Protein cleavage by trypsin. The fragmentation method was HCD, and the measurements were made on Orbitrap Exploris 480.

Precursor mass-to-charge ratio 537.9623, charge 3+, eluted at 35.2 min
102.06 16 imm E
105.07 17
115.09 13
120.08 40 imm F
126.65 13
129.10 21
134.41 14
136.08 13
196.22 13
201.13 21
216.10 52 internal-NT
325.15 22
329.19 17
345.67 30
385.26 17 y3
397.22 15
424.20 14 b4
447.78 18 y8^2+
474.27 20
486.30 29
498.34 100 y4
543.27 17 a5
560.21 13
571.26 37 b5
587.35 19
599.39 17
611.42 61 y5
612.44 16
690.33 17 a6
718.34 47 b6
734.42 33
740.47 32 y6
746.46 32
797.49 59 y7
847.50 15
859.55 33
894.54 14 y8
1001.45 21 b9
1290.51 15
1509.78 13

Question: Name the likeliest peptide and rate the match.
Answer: ANTHFFPGEILRPL
Confidence in the match: confident
Next best: none

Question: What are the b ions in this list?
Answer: b4, b5, b6 and b9.

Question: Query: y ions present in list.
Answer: y3, y4, y5, y6, y7 and y8.

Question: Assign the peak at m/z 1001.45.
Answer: The peak at m/z 1001.45 comes from b9, that is, the first 9 residues (ANTHFFPGE), charge 1+.

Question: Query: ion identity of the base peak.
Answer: m/z 498.34 is y4: the last 4 residues (LRPL), charge 1+.